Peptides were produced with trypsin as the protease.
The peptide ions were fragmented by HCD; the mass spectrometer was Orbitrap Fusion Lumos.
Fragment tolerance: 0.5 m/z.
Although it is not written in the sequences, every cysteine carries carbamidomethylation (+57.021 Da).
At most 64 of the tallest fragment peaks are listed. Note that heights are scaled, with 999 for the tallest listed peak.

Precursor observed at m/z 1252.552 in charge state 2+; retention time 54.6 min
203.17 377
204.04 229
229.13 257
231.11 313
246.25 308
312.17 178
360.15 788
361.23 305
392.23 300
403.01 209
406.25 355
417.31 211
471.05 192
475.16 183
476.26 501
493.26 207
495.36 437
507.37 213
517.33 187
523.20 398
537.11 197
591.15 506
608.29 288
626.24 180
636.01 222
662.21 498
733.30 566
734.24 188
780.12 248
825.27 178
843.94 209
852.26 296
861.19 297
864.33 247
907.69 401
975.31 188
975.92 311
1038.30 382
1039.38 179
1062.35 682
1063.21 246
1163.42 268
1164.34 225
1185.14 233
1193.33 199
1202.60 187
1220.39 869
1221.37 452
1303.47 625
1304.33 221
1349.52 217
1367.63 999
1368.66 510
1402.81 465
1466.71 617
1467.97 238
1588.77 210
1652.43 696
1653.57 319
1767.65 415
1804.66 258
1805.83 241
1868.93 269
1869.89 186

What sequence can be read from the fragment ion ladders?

Precursor: m/z 1252.552; charge: 2+; neutral mass: 2503.089 Da.

Beginning at water plus a proton (19.018), read the y ions from the C-terminus:
y2 246.25: +227.23 = a gap consistent with A + R, or K/Q + V, or L/I + N
y4 476.26: +230.01 = a gap consistent with D + D, or E + T, or M + V
y5 591.15: +114.89 = D
y6 662.21: +71.06 = A
y7 733.30: +71.09 = A
y8 861.19: +127.89 = K/Q
y9 975.31: +114.12 = N
y10 1062.35: +87.04 = S
y11 1163.42: +101.07 = T
y12 1220.39: +56.97 = G
y13 1367.63: +147.24 = a gap consistent with F, or M(+15.99)
y14 1466.71: +99.08 = V
y15 1652.43: +185.72 = W
y16 1767.65: +115.22 = D
y17 1868.93: +101.28 = T
MH+ - last y ion: 635.17 = an unresolved gap

The b series is read from the N-terminus and starts from a proton (1.007):
b2 231.11: +230.10 = a gap consistent with D + D, or E + T, or M + V
b3 360.15: +129.04 = E
b4 523.20: +163.05 = Y
b5 636.01: +112.81 = L/I
b7 852.26: +216.25 = a gap consistent with D + T, or E + S
b8 1038.30: +186.04 = W

Sequence with mass gaps: {230.10}EYLTDWV{147.24}GTSN(K/Q)AAD{230.01}{227.23}. L is written for L/I.

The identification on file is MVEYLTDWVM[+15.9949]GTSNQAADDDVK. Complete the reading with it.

230.10 Da is MV, whose residues add up to 230.109.
147.24 Da is M[+15.9949], whose residues add up to 147.035.
230.01 Da is DD, whose residues add up to 230.054.
227.23 Da is VK, whose residues add up to 227.163.
The peptide's calculated mass is 2503.088 Da.

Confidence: 99%
Peak labels:
203.17	a2
229.13	y2-NH3
231.11	b2
246.25	y2
360.15	b3
476.26	y4
523.20	b4
591.15	y5
608.29	a5
636.01	b5
662.21	y6
733.30	y7
734.24	y7 M+1
852.26	b7
861.19	y8
975.31	y9
1038.30	b8
1039.38	b8 M+1
1062.35	y10
1063.21	y10 M+1
1163.42	y11
1164.34	y11 M+1
1202.60	y12-H2O
1220.39	y12
1221.37	y12 M+1
1349.52	y13-H2O
1367.63	y13
1368.66	y13 M+1
1466.71	y14
1652.43	y15
1653.57	y15 M+1
1767.65	y16
1868.93	y17
1869.89	y17 M+1